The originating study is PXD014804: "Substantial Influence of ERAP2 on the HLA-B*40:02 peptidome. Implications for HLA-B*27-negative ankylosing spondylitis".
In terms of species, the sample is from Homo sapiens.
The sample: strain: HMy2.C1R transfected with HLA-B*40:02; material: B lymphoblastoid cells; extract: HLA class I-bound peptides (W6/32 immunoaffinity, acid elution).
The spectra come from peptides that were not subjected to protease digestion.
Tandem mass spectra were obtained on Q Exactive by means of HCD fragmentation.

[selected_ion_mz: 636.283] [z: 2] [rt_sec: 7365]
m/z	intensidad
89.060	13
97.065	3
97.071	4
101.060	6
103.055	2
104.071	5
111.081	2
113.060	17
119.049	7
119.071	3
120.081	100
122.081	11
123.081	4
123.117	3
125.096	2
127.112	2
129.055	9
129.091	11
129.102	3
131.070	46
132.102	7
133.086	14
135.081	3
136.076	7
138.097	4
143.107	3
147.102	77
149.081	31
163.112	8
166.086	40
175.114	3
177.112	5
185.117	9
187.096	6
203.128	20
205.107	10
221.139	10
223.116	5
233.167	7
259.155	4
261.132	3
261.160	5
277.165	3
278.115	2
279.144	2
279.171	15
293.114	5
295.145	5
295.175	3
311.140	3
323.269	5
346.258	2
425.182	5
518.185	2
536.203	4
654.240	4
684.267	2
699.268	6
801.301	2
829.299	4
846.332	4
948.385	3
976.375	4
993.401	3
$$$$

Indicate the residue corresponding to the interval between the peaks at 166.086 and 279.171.
The spacing of 113.085 matches leucine or isoleucine (L/I), whose residue mass is 113.084.

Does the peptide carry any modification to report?
No reportable modification.

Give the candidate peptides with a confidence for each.
YEENYFFIF - confident

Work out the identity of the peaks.
immonium F	120.08
immonium Y	136.08
y1	166.09
y2-18	261.16
y2	279.17
b2	293.11
internal-NYF	425.18
b4-18	518.19
b4	536.20
b5	699.27
b6-17	829.30
b6	846.33
b7-17	976.38
b7	993.40

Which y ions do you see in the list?
y1 and y2.

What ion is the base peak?
The peak at m/z 120.081 is the ion immonium F, which here means the immonium ion of phenylalanine.

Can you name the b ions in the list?
b2, b4, b5, b6 and b7.

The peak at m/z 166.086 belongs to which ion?
m/z 166.086: y1, the last residue (F), charge 1+.